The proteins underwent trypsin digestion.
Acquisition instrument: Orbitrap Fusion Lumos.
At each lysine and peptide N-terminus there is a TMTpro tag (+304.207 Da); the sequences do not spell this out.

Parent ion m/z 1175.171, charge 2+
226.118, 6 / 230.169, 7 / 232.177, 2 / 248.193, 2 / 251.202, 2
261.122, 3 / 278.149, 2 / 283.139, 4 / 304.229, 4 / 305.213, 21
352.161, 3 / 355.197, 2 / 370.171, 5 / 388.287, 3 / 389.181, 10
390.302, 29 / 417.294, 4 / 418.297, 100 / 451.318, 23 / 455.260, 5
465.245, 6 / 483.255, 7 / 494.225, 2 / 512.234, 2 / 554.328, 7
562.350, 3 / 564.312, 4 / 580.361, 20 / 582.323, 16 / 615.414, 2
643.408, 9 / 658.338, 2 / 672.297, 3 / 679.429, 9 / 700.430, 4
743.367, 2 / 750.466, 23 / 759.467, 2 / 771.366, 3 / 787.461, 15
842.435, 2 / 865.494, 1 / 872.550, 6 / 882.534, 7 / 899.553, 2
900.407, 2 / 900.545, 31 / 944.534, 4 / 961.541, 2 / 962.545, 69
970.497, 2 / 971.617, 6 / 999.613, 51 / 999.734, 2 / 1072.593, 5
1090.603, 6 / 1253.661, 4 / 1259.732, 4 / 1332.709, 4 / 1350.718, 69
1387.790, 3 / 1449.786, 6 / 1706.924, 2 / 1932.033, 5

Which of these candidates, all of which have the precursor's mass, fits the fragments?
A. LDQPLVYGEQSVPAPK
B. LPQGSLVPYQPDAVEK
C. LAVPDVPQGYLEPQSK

Candidate B.

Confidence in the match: 0.99
Annotation: 226.118 (PQ internal), 261.122 (PY internal), 283.139 (PQG internal), 305.213 (whole tag), 370.171 (PQGS internal), 389.181 (PYQ internal), 390.302 (a1+), 418.297 (b1+), 451.318 (y1+), 483.255 (PQGSL internal), 512.234 (PDAVE internal), 562.350 (y2-H2O+), 580.361 (y2+), 582.323 (PQGSLV internal), 615.414 (a3+), 643.408 (b3+), 672.297 (PYQPDA internal), 679.429 (y3+), 700.430 (b4+), 750.466 (y4+), 759.467 (a5+), 787.461 (b5+), 865.494 (y5+), 872.550 (a6+), 882.534 (b6-H2O+), 900.545 (b6+), 944.534 (y6-H2O+), 962.545 (y6+), 971.617 (a7+), 999.613 (b7+), 1072.593 (y7-H2O+), 1090.603 (y7+), 1253.661 (y8+), 1259.732 (b9+), 1332.709 (y9-H2O+), 1350.718 (y9+), 1387.790 (b10+), 1449.786 (y10+), 1706.924 (y13+), 1932.033 (y15+)